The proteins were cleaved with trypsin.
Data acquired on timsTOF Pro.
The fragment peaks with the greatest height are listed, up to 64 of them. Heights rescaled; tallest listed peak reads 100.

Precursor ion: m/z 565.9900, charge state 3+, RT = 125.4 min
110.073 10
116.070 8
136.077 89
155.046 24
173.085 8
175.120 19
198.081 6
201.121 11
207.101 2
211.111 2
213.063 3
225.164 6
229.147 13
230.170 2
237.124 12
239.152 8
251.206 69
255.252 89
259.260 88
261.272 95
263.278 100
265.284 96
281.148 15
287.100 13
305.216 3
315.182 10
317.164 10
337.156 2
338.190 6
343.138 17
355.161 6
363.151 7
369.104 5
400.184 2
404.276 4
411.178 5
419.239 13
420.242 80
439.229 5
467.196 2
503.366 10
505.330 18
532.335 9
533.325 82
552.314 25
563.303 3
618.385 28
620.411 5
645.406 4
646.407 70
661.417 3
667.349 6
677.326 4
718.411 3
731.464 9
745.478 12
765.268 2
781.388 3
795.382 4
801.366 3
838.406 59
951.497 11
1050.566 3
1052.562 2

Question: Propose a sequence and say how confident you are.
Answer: (+304.21)-DIIVIGNDITYR
Chance of being right: 0.99

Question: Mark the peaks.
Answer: 136.077 (imm Y); 175.120 (y1); 211.111 (y3-H2O^2); 287.100 (GND internal); 305.216 (cleaved tag); 400.184 (IGND internal); 420.242 (b1); 439.229 (y3); 505.330 (a2); 533.325 (b2); 552.314 (y4); 646.407 (b3); 667.349 (y5); 745.478 (b4); 781.388 (y6); 838.406 (y7); 951.497 (y8); 1050.566 (y9)

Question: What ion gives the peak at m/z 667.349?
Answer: The ion y5 gives the peak at m/z 667.349; it corresponds to the last 5 residues (DITYR), charge 1+.

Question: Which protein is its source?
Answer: Acetyl-CoA carboxylase 1 (Acaca, A0A8C2N3F7), residues 1714 to 1725 (not unique: other genes encoding it, 1).

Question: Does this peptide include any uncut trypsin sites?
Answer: Zero missed sites.

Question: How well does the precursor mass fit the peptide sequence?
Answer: The theoretical m/z is 565.9915, which gives an error of -2.7 ppm.